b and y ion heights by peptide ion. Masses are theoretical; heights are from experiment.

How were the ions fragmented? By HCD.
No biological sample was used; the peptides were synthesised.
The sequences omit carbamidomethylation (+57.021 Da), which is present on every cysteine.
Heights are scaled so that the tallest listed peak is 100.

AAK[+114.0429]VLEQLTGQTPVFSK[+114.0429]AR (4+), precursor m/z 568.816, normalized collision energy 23
143.08 6 b2
175.12 3 y1
246.16 6 y2
288.17 3 y4^2
299.19 3 b5^2
361.70 12 y5^2
363.71 10 b6^2
385.22 10 b3
427.74 21 b7^2
435.90 10 y11^3
459.76 30 y7^2
473.60 5 y12^3
484.29 23 b4
488.29 6 y3
510.29 17 y8^2
516.28 5 y13^3
534.81 11 b9^2
559.30 2 y14^3
574.31 6 y9^2
575.33 23 y4
596.99 2 y15^3
597.37 15 b5
602.83 35 y10^2
627.35 3 b11^2
630.01 2 y16^3
653.35 100 y11^2
677.87 7 b12^2
709.89 42 y12^2
710.73 8 y17^3
722.39 36 y5
726.41 19 b6
734.41 2 y18^3
773.92 10 y13^2
775.93 2 b14^2
821.46 6 y6
838.44 4 y14^2
854.47 38 b7
918.52 42 y7
967.56 8 b8
1019.56 8 y8
1068.60 1 b9
1204.64 1 y10

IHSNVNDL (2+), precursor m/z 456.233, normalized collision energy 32
132.10 68 y1
247.13 40 y2
251.15 100 b2
338.18 33 b3
452.23 80 b4
551.29 64 b5
665.34 29 b6
780.36 35 b7

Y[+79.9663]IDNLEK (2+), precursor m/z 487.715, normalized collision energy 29
147.11 11 y1
276.16 12 y2
357.12 8 b2
366.20 1 y6^2
389.24 7 y3
503.28 12 y4
586.19 2 b4
618.31 100 y5
699.27 4 b5
731.39 13 y6

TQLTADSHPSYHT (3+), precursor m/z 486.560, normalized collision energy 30
120.07 8 y1
129.07 2 y2^2
230.11 100 b2
257.12 16 y2
302.64 7 y5^2
343.20 9 b3
371.17 5 y6^2
414.69 19 y7^2
420.19 3 y3
444.25 2 b4
472.20 16 y8^2
507.22 5 y4
507.72 35 y9^2
558.24 67 y10^2
604.27 66 y5
614.78 61 y11^2
669.81 3 b12^2
741.33 6 y6
828.36 9 y7
943.39 9 y8
1014.43 13 y9
1115.48 5 y10

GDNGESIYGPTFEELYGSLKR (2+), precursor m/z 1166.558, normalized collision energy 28
175.12 11 y1
303.21 4 y2
344.12 2 b4
416.30 4 y3
473.16 7 b5
503.33 4 y4
560.19 9 b6
560.35 20 y5
673.28 13 b7
720.38 9 y12^2
723.41 13 y6
748.89 7 y13^2
830.42 17 y14^2
836.34 7 b8
836.50 9 y7
886.96 7 y15^2
893.36 4 b9
930.48 13 y16^2
965.54 11 y8
1023.51 4 y18^2
1080.53 17 y19^2
1094.58 15 y9
1241.65 11 y10
1342.70 4 y11
1439.75 48 y12
1496.77 100 y13
1659.84 70 y14
1772.92 7 y15
1859.95 9 y16

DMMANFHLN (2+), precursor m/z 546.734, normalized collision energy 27
133.06 17 y1
246.14 5 y2
247.07 99 b2
378.12 24 b3
383.20 24 y3
423.70 27 y7^2
449.15 6 b4
489.22 3 y8^2
530.27 17 y4
644.32 39 y5
715.35 100 y6
846.39 92 y7

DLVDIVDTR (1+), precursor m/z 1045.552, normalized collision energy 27
175.12 10 y1
229.12 3 b2
276.17 100 y2
328.19 3 b3
391.19 3 y3
443.21 13 b4
556.30 9 b5
603.35 53 y5
655.37 4 b6
718.37 4 y6
871.44 2 b8
930.53 36 y8

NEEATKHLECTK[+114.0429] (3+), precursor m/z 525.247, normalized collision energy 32
244.09 61 b2
261.16 29 y1
362.20 14 y2
373.14 24 b3
405.69 4 b7^2
444.17 6 b4
515.26 2 y7^2
522.23 9 y3
526.75 7 b9^2
565.78 8 y8^2
601.30 14 y9^2
606.77 6 b10^2
651.28 6 y4
657.29 29 b11^2
665.82 44 y10^2
673.32 21 b6
730.35 100 y11^2
764.36 4 y5
901.42 7 y6
923.46 5 b8
1052.50 10 b9

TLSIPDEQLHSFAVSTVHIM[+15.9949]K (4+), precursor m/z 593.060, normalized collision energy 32
147.11 7 y1
215.14 65 b2
272.65 3 y4^2
294.15 18 y2
302.17 28 b3
322.18 3 y5^2
372.71 3 y6^2
407.23 10 y3
416.22 7 y7^2
465.76 5 y8^2
544.29 24 y4
574.81 1 y10^2
581.63 2 y15^3
618.33 3 y11^2
619.98 3 y16^3
643.36 8 y5
652.33 100 y17^3
686.86 9 y12^2
690.02 2 y18^3
743.40 4 y13^2
744.41 10 y6
813.41 4 b15^2
831.44 40 y7
871.95 9 y15^2
913.47 2 b17^2
929.46 16 y16^2
930.51 17 y8
977.99 53 y17^2
1001.54 12 y9
1148.61 6 y10
1235.65 9 y11
1372.70 3 y12

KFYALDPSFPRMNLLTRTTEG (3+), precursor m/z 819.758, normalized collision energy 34
276.17 5 b2
439.23 3 b3
510.27 2 b4
623.36 2 b5
694.87 3 y12^2
738.38 3 b6
768.40 1 y13^2
811.92 1 y14^2
860.45 100 y15^2
917.96 4 y16^2
974.50 4 y17^2
1010.02 8 y18^2
1091.55 14 y19^2
1165.09 8 y20^2